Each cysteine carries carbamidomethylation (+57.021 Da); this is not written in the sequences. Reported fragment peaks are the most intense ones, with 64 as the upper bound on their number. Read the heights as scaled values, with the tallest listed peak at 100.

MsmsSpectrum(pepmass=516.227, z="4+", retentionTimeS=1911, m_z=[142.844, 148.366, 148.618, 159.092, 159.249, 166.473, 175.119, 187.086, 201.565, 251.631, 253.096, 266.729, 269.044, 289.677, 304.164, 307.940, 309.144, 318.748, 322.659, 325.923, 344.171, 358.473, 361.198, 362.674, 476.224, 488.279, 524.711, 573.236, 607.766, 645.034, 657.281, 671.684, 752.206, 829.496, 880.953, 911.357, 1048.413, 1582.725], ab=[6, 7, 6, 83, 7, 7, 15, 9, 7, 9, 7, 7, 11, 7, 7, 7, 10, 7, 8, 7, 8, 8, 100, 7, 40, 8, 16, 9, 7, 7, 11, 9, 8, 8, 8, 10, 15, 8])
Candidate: KEQYSCDHPPASWDWR
Estimated confidence: very likely, 90%
Modifications: only the fixed ones; Formula: C91H124N26O28S; Share of listed intensity explained: 59%; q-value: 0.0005; Observed mass: 2060.879 Da; Residues the ladder does not order: K1-D7, P10-A11, S12-W13
Identified fragments: 361.198 is y2, 159.092 is imm. W, 476.224 is y3, 524.711 is b8++, 175.119 is y1, 1048.413 is b8, 657.281 is b11++, 911.357 is b7, 573.236 is b9++, 344.171 is y2-NH3

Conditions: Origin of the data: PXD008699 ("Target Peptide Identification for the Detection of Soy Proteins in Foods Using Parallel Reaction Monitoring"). Sampled organism(s): Glycine max. Recorded for this sample: material: seed (soy ingredient); extract: Tris-HCl urea DTT PVPP buffer, tryptic digest. Digestion enzyme: trypsin. Peptides were fragmented with HCD and the spectra were recorded on Q Exactive.